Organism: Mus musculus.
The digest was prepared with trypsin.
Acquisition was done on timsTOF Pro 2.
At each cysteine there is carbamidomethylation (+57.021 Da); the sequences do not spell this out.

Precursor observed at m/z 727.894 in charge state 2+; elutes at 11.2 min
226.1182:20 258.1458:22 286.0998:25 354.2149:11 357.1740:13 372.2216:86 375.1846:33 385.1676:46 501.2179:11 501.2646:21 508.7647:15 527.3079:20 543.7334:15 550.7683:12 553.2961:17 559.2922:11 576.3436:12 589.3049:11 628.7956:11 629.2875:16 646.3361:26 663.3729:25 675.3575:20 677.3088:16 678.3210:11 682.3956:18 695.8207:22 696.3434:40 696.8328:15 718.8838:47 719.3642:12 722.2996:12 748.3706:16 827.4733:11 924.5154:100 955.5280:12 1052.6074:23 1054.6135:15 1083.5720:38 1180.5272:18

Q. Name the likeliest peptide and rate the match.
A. ESSVKPQVVEPQK, 0.99

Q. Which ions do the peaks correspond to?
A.
internal-PQ 226.1182
y2-NH3 258.1458
b3-H2O 286.0998
y3-H2O 354.2149
y3 372.2216
b4-H2O 385.1676
y4 501.2646
internal-PQVVE 553.2961
y10++ 576.3436
b12-NH3++ 646.3361
y12++ 663.3729
parent-H2O++ 718.8838
y7 827.4733
y8 924.5154
y9 1052.6074
b10 1083.5720

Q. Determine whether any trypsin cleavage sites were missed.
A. Zero.

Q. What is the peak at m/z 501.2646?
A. m/z 501.2646 is labelled y4, which refers to the last 4 residues (EPQK), charge 1+.

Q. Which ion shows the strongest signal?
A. What appears at m/z 924.5154 is y8, namely the last 8 residues (PQVVEPQK), charge 1+.

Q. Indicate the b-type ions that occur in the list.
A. b10.